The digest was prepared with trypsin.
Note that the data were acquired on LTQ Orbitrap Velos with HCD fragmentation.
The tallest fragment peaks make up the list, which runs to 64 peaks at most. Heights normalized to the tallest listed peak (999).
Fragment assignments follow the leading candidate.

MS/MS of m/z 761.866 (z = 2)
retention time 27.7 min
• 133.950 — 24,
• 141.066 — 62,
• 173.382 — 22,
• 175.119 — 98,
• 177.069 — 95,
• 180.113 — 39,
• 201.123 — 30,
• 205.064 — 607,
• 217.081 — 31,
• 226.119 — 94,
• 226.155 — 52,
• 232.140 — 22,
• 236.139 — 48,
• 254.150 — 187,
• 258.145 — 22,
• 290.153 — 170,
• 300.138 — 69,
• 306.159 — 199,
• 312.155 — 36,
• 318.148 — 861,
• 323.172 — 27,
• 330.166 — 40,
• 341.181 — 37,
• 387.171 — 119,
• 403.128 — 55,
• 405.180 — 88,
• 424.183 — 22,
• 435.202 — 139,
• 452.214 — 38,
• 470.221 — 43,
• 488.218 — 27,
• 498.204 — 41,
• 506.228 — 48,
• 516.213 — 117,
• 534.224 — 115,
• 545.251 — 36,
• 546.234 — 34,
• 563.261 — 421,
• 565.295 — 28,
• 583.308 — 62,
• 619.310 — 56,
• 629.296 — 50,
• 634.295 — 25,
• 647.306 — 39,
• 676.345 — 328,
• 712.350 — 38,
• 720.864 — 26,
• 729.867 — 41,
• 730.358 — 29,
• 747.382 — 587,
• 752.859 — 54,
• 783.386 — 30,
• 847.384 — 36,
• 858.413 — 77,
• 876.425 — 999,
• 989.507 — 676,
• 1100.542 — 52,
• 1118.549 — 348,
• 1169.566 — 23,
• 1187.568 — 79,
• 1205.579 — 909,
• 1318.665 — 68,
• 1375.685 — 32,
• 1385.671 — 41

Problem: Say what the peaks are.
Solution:
175.119	y1 +R
306.159	y2 +M
435.202	y3 +E
563.261	y4 +Q
676.345	y5 +I
747.382	y6 +A
876.425	y7 +E
989.507	y8 +I
1118.549	y9 +E
1205.579	y10 +S
1318.665	y11 +L
1375.685	y12 +G
205.064	b2 +M[Oxidation]G
318.148	b3 +L
405.180	b4 +S
534.224	b5 +E
647.306	b6 +I
847.384	b8 +EA
545.251	y4-H2O
546.234	y4-NH3
730.358	y6-NH3
858.413	y7-H2O
1100.542	y9-H2O
1187.568	y10-H2O
141.066	b2-CH4SO
254.150	b3-CH4SO
300.138	b3-H2O
341.181	b4-CH4SO
387.171	b4-H2O
470.221	b5-CH4SO
516.213	b5-H2O
583.308	b6-CH4SO
629.296	b6-H2O
712.350	b7-CH4SO
783.386	b8-CH4SO
177.069	a2
290.153	a3
506.228	a5
619.310	a6
729.867	precursor-CH4SO(2+)
752.859	precursor-H2O(2+)
201.123	internal-LS
217.081	internal-SE
258.145	internal-GLS
312.155	internal-LSE-H2O
330.166	internal-LSE

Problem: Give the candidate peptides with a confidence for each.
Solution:
1. M[Oxidation]GLSEIEAIQEMR	0.99

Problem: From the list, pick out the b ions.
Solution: b2, b3, b4, b5, b6 and b8.

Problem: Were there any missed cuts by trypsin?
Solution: Zero missed sites.